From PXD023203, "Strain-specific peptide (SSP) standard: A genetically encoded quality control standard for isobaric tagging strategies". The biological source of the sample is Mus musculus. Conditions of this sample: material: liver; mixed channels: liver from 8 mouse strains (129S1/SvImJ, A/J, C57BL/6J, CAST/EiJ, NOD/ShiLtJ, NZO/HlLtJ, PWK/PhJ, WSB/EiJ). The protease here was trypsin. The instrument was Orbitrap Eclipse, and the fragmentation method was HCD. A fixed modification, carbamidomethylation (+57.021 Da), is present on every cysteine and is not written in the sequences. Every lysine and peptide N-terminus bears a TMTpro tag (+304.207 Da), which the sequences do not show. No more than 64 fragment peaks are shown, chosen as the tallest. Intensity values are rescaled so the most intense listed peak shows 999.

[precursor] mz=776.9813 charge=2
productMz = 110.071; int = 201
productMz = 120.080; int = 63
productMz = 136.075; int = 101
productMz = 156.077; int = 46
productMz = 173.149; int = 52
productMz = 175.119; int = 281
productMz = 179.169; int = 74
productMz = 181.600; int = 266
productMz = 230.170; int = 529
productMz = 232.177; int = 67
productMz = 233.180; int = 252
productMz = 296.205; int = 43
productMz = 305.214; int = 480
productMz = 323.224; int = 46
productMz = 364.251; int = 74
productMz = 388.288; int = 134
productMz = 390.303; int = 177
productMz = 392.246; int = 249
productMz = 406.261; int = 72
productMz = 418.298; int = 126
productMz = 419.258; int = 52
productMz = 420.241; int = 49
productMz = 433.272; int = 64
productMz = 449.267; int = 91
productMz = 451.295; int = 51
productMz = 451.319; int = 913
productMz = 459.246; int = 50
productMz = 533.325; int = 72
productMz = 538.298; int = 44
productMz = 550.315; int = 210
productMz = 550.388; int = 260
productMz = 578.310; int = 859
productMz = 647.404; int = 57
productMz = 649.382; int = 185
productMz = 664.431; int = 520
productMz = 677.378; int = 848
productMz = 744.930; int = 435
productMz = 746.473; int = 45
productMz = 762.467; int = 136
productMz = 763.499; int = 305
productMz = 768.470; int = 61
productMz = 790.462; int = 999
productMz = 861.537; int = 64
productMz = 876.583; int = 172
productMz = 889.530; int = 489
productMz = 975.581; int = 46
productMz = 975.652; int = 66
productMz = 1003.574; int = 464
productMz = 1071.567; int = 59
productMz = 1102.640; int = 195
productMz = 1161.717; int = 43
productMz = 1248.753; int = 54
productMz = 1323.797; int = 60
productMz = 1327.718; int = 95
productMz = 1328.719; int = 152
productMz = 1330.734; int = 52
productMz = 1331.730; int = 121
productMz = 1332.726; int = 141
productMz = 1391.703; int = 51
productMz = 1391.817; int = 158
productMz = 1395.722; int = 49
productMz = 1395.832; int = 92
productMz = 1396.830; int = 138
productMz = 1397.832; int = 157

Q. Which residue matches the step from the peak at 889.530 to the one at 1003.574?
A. With a residue mass of 114.043, asparagine (N) matches the gap of 114.044.

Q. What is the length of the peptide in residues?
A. The peptide has 9 residues.

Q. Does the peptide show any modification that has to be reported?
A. No reportable modification.

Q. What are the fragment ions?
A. y1+ +K 451.32, y2+ +V 550.39, y3+ +N 664.43, y4+ +V 763.50, y5+ +L 876.58, y6+ +V 975.65, y8+ +GE 1161.72, b1+ +S 392.25, b2+ +G 449.27, b3+ +E 578.31, b4+ +V 677.38, b5+ +L 790.46, b6+ +V 889.53, b7+ +N 1003.57, b8+ +V 1102.64, y3-NH3+ 647.40, y4-NH3+ 746.47, a1+ 364.25, a3+ 550.32, a4+ 649.38, a5+ 762.47, a6+ 861.54, a7+ 975.58, p-NH3++ 768.47, cleaved tag 305.21

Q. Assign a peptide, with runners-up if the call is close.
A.
#1 SGEVLVNVK (confidence 0.99)

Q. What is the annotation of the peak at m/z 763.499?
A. Peak at m/z 763.499, assigned y4+: the last 4 residues (VNVK), charge 1+.